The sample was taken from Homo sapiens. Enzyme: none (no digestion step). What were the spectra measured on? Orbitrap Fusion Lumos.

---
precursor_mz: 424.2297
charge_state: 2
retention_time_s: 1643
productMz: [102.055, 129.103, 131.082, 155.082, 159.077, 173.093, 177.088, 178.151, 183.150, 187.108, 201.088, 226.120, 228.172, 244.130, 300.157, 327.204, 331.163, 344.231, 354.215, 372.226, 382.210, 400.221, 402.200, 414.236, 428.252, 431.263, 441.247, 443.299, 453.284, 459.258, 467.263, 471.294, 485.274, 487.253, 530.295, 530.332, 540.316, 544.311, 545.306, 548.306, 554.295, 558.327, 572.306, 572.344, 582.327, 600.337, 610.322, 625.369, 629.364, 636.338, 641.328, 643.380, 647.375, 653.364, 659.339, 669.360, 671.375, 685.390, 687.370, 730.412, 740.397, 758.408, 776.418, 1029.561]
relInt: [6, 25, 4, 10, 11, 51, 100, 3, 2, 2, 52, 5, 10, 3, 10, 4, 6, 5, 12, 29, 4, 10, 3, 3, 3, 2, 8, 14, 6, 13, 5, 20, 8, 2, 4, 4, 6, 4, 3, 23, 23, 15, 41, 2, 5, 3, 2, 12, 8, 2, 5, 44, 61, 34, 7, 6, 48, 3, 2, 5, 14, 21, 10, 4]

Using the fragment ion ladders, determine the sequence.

Neutral mass 846.445 Da (precursor m/z 424.2297, 2+).

y series, C-terminal end first, starting from the mass of water plus a proton (19.018):
y2 177.088: +158.070 = tentatively A + S, or G + T, order unknown
y? 548.306: +371.218 = a gap, not read here
y? 647.375: +99.069 = V
y? 776.418: +129.043 = E
End of the y ladder to MH+: 71.03 = A

b series, read from the N-terminus, beginning at a proton (1.007):
b2 201.088: +200.081 = tentatively A + E, or C + P, order unknown
b3 300.157: +99.069 = V
b4 428.252: +128.095 = K
b5 485.274: +57.022 = G
b6 572.306: +87.032 = S
b7 671.375: +99.069 = V
b8 758.408: +87.033 = S
Gap from the last b ion to MH+ - H2O: 71.03 = A

Matched peptide: AEVKGSVSA. Calculated mass: 846.445 Da.

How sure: firm
Explained peaks:
* 102.055 = imm(E)
* 159.077 = y2-H2O
* 173.093 = a2
* 177.088 = y2
* 187.108 = int. SV
* 201.088 = b2
* 226.120 = int. GSV-H2O
* 228.172 = int. VK
* 244.130 = int. GSV
* 300.157 = b3
* 331.163 = int. GSVS
* 372.226 = int. VKGS
* 402.200 = y5-H2O
* 414.236 = int. EVKG
* 428.252 = b4
* 467.263 = b5-H2O
* 485.274 = b5
* 530.295 = y6-H2O
* 544.311 = a6
* 548.306 = y6
* 554.295 = b6-H2O
* 572.306 = b6
* 629.364 = y7-H2O
* 643.380 = a7
* 647.375 = y7
* 653.364 = b7-H2O
* 671.375 = b7
* 730.412 = a8
* 740.397 = b8-H2O
* 758.408 = b8
* 776.418 = y8